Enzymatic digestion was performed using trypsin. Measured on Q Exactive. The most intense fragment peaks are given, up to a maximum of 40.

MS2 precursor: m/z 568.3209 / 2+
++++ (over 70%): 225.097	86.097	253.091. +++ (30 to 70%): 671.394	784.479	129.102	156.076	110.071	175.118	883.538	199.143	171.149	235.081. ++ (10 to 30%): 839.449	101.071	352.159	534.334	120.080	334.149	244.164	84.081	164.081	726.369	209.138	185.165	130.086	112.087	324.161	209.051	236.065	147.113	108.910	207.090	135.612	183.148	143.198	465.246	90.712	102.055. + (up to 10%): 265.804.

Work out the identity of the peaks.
{"175.118": "y(1) +R", "534.334": "y(4) +FLV", "671.394": "y(5) +H", "784.479": "y(6) +I", "883.538": "y(7) +V", "253.091": "b(2) +N[+0.9840]H", "352.159": "b(3) +V", "465.246": "b(4) +I", "235.081": "b(2)-H2O", "236.065": "b(2)-NH3", "334.149": "b(3)-H2O", "225.097": "a(2)", "324.161": "a(3)", "86.097": "L/I immonium", "110.071": "H immonium", "112.087": "R-NH3 immonium", "120.080": "F immonium"}

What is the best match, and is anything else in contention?
N[+0.9840]HVIHFLVR
Posterior probability: 98%

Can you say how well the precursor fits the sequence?
The deviation from the calculated m/z of 568.3222 is -2.3 ppm.